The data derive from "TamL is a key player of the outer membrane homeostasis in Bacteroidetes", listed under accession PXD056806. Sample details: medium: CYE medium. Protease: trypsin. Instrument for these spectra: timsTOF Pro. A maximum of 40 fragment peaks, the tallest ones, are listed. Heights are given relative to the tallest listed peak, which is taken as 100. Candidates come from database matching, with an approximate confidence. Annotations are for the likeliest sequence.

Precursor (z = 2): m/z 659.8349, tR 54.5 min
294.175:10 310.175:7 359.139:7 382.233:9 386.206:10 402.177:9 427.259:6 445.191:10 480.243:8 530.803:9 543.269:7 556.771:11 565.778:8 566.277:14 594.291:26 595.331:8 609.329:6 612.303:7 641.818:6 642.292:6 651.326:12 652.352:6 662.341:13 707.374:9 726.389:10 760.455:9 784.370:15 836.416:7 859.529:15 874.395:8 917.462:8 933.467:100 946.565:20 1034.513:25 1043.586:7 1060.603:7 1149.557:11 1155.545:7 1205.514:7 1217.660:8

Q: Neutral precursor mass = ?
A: The calculation (m/z − 1.00728) × 2 returns 1317.655 Da.

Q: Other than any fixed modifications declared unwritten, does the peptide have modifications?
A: Modifications to report: none.

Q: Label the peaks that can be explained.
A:
ion	m/z
y2	294.175
b4	386.206
y4	480.243
y10-18^2	565.778
y10-17^2	566.277
y5	594.291
b6	612.303
precursor-17^2	651.326
y6	707.374
y7	836.416
y8	933.467
y9	1034.513
b11-17	1155.545

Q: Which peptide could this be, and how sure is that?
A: GINTPEINADFK
How sure: 99%